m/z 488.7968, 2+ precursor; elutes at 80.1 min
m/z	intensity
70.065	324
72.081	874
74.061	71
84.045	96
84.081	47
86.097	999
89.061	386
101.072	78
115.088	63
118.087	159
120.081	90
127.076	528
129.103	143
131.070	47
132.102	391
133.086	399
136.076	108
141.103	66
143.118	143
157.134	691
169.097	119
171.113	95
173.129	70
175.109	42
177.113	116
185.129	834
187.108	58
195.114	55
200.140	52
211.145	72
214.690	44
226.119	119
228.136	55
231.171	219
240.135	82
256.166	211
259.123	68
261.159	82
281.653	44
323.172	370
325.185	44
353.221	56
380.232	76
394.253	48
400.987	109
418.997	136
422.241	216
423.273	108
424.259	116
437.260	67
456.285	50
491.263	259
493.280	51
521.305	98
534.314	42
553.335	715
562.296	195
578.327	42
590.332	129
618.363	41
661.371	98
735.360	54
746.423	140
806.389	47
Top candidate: ALAPAPPQVL (confidence 99%)
Chemical formula: C46H77N11O12
Error: +3.8 ppm
Matched intensity: 66%
Bonds covered: 8 of 9
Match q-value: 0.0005
Protein's organism: Homo sapiens
Precursor neutral mass: 975.579 Da
Ions assigned:
70.065	324	imm. P
72.081	874	imm. V
74.061	71	unassigned
84.045	96	imm. Q-NH3
84.081	47	unassigned
86.097	999	imm. L/I
89.061	386	unassigned
101.072	78	imm. Q
115.088	63	unassigned
118.087	159	unassigned
120.081	90	unassigned
127.076	528	unassigned
129.103	143	unassigned
131.070	47	unassigned
132.102	391	y1
133.086	399	unassigned
136.076	108	unassigned
141.103	66	int(AP-CO)
143.118	143	unassigned
157.134	691	a2
169.097	119	int(AP)
171.113	95	unassigned
173.129	70	unassigned
175.109	42	unassigned
177.113	116	unassigned
185.129	834	b2
187.108	58	unassigned
195.114	55	int(PP)
200.140	52	int(QV-CO)
211.145	72	unassigned
214.690	44	unassigned
226.119	119	int(PQ)
228.136	55	int(QV)
231.171	219	y2
240.135	82	int(APA)
256.166	211	b3
259.123	68	unassigned
261.159	82	unassigned
281.653	44	unassigned
323.172	370	int(PPQ)
325.185	44	int(PQV)
353.221	56	b4
380.232	76	unassigned
394.253	48	unassigned
400.987	109	unassigned
418.997	136	unassigned
422.241	216	int(PPQV)
423.273	108	unassigned
424.259	116	b5
437.260	67	unassigned
456.285	50	y4
491.263	259	int(PAPPQ)
493.280	51	unassigned
521.305	98	b6
534.314	42	unassigned
553.335	715	y5
562.296	195	unassigned
578.327	42	unassigned
590.332	129	int(PAPPQV)
618.363	41	b7
661.371	98	unassigned
735.360	54	unassigned
746.423	140	b8
806.389	47	unassigned

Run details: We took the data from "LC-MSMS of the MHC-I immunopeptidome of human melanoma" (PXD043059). This one is from Homo sapiens. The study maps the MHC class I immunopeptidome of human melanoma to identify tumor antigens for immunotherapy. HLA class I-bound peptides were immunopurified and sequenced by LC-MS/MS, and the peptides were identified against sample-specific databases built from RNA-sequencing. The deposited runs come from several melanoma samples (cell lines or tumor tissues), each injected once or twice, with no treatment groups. Was there a digestion step? No, the peptides were measured without protease treatment. Spectrometer: orbitrap.